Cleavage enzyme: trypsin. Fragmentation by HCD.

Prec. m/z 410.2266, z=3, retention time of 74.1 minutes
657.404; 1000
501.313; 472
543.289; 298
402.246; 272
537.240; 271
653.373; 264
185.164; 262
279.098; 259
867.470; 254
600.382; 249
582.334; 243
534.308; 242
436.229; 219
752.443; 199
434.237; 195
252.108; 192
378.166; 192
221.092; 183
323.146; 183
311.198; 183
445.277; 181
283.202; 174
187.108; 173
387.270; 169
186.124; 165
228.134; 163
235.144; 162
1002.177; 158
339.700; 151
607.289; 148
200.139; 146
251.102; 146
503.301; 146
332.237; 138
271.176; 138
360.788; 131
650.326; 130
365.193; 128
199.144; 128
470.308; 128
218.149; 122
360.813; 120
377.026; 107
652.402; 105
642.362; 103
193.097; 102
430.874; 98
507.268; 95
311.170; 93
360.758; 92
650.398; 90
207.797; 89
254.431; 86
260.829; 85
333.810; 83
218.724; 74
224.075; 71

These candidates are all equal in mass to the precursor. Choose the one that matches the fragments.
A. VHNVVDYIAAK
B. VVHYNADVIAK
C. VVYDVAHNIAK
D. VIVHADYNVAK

C, sequence VVYDVAHNIAK.

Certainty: very strong, 99%
Ions assigned: 653.373 y6; 867.470 y8; 582.334 y5; 752.443 y7; 434.237 y8++; 445.277 y4; 200.139 y2-H2O; 199.144 b2; 218.149 y2
Probable second peptide in the scan: YGVVNIR/2 at m/z 410.74, with 221.092 b2; 402.246 y3; 501.313 y4; 600.382 y5; 657.404 y6